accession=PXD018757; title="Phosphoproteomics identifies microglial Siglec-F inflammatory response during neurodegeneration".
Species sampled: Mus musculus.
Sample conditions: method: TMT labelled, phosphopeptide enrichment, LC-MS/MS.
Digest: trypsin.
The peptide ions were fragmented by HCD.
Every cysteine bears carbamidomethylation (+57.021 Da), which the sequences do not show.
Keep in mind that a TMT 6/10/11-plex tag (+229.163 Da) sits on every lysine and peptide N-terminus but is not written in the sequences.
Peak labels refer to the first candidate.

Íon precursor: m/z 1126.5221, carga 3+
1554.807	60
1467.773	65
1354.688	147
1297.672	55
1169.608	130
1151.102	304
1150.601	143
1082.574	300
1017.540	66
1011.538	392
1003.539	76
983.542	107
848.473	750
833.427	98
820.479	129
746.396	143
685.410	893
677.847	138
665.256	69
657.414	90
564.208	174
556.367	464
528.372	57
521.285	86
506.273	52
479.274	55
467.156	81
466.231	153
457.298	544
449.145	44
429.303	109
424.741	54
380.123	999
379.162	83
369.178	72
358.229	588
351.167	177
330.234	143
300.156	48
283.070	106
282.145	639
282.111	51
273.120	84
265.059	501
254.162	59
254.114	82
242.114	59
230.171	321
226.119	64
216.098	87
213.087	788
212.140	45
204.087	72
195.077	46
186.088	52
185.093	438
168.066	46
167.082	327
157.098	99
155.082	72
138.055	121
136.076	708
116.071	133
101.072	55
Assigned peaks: 101.072 = Imm-Q | 116.071 = y1 | 136.076 = Imm-Y | 155.082 = PG internal | 185.093 = y2-98 | 186.088 = QG internal | 216.098 = SQ internal | 226.119 = PGA internal | 230.171 = whole tag | 242.114 = SPG internal | 254.162 = PR internal | 265.059 = y2-18 | 273.120 = SQG internal | 282.145 = y3-98 | 283.070 = y2 | 330.234 = a1 | 358.229 = b1 | 369.178 = y4-98 | 380.123 = y3 | 429.303 = a2 | 449.145 = y4-18 | 457.298 = b2 | 466.231 = y5-98 | 467.156 = y4 | 479.274 = PGAPR internal | 528.372 = a3 | 556.367 = b3 | 564.208 = y5 | 657.414 = a4 | 665.256 = y6 | 685.410 = b4 | 820.479 = a5 | 848.473 = b5 | 983.542 = a6 | 1011.538 = b6 | 1082.574 = b7 | 1150.601 = b20-98(2+) | 1151.102 = b20-98(2+) iso1 | 1169.608 = b8 | 1297.672 = b9 | 1354.688 = b10 | 1467.773 = b11 | 1554.807 = b12
Proposed sequence: QVVEYYASQGISPGAPRPST[+79.9663]PAM[+15.9949]TPSPS[+79.9663]P
Certainty: weak
Alternative assignments: QVVEYYASQGISPGAPRPS[+79.9663]TPAM[+15.9949]TPSPS[+79.9663]P, very weak; QVVEYYASQGIS[+79.9663]PGAPRPSTPAM[+15.9949]TPSPS[+79.9663]P, very weak
The site of the modification is ambiguous.